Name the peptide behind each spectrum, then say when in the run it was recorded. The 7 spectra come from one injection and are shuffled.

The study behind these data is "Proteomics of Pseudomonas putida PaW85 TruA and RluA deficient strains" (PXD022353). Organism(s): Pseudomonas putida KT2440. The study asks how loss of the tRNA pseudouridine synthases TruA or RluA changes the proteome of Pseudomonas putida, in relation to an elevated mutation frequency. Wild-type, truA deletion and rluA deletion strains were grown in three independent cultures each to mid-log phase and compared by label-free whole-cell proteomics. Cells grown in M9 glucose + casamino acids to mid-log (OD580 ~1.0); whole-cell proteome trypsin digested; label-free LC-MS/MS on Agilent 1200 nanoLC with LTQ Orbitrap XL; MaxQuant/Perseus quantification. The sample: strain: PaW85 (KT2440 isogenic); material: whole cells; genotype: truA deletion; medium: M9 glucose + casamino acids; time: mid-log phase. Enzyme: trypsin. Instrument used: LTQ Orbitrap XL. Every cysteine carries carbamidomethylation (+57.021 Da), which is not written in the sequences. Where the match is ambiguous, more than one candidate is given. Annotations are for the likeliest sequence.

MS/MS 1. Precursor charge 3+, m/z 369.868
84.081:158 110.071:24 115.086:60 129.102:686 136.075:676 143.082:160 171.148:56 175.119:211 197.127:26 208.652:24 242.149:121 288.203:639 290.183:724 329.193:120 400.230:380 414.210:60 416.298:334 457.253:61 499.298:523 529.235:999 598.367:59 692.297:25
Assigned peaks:
b5+: 529.235
y4++: 290.183
imm. Y: 136.075
y2+: 288.203
y3+: 416.298
y1+: 175.119
imm. K-NH3: 84.081
b4+: 414.210
b6+: 692.297
y3++: 208.652
Best match: ARGEDYKLR, 99%
Likely interfering peptide: AAVVAPGR (2+), giving b2+ 143.082, b3+ 242.149, y3+ 329.193, y4+ 400.230, y5+ 499.298, y6+ 598.367
Eluted at 36.9 min

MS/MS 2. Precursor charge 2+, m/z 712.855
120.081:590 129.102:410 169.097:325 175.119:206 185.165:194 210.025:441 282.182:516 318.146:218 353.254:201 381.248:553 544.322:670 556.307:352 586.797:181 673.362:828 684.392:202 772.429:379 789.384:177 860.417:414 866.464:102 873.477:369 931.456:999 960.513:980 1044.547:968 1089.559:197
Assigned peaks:
y9+: 960.513
y6+: 673.362
y5+: 544.322
imm. F: 120.081
y7+: 772.429
y8+: 873.477
b3-H2O+: 318.146
y1+: 175.119
y10+: 1089.559
y11-H2O++: 586.797
Best match: FSTESTVEGLQAR, 99%
Eluted at 109.3 min

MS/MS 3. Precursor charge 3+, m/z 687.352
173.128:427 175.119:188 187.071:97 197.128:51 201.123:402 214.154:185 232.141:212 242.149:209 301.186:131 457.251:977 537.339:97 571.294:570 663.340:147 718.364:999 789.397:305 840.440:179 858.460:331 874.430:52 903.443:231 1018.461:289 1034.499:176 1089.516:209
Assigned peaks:
y6+: 718.364
y4+: 457.251
y5+: 571.294
int IS-CO: 173.128
int IS: 201.123
b8+: 858.460
y7+: 789.397
y9+: 1018.461
y8+: 903.443
y2+: 232.141
y10+: 1089.516
b2+: 242.149
y1+: 175.119
a2+: 214.154
b8-H2O+: 840.440
int AD: 187.071
b5-H2O+: 537.339
Best match: QLISISTDIADNAFNPQGR, 99%
Eluted at 190.3 min

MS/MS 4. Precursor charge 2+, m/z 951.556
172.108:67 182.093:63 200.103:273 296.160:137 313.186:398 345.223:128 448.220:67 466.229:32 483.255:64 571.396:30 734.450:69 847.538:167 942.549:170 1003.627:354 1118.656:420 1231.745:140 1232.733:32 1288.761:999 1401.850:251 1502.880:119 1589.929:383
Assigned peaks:
y12+: 1288.761
y10+: 1118.656
b3+: 313.186
y15+: 1589.929
y9+: 1003.627
b2+: 200.103
y13+: 1401.850
precursor-H2O++: 942.549
y7+: 847.538
y11+: 1231.745
b3-NH3+: 296.160
y3+: 345.223
y14+: 1502.880
y6+: 734.450
a2+: 172.108
b5-H2O+: 483.255
b2-H2O+: 182.093
y5+: 571.396
Best match: QAISTLGLDGVLYLLGLR, 99%
Eluted at 259.0 min

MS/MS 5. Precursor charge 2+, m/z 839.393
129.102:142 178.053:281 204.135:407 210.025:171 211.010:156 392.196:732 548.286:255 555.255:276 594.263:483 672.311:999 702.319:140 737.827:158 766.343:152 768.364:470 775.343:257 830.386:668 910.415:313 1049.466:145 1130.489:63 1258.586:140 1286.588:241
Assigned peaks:
b13++: 672.311
y4+: 392.196
precursor-H2O++: 830.386
b11++: 594.263
y8+: 768.364
y2+: 204.135
b8+: 910.415
b5+: 555.255
y6+: 548.286
b12+: 1286.588
b14++: 737.827
b15++: 766.343
y1-H2O+: 129.102
b6+: 702.319
a12+: 1258.586
b10+: 1130.489
Best match: [Gln->pyro-Glu]-QRGTEFHAGYGVGMGK, 99%
Eluted at 94.1 min

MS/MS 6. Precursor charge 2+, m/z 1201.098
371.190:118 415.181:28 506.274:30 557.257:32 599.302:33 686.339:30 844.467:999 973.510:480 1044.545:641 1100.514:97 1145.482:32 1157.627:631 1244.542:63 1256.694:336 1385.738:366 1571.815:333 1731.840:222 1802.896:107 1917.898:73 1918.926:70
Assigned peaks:
y7+: 844.467
y9+: 1044.545
y10+: 1157.627
y8+: 973.510
y12+: 1385.738
y11+: 1256.694
y13+: 1571.815
y14+: 1731.840
b4+: 371.190
y15+: 1802.896
y19-NH3++: 1100.514
y16+: 1917.898
b11+: 1244.542
b6+: 599.302
b10+: 1145.482
y4+: 506.274
int ADLD: 415.181
Best match: IAADLDACWEVLAEPIQTVMR, 99%
Eluted at 254.1 min

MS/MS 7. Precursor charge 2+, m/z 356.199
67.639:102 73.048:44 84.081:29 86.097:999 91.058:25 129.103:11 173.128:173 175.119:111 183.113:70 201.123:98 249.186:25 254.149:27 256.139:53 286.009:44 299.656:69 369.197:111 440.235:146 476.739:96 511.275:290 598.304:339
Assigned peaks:
imm. L/I: 86.097
y6+: 598.304
y5+: 511.275
a2+: 173.128
y4+: 440.235
y3+: 369.197
y1+: 175.119
b2+: 201.123
b2-H2O+: 183.113
y6++: 299.656
y5++: 256.139
b3-H2O+: 254.149
Best match: LSAAGHR, 95%
Eluted at 24.1 min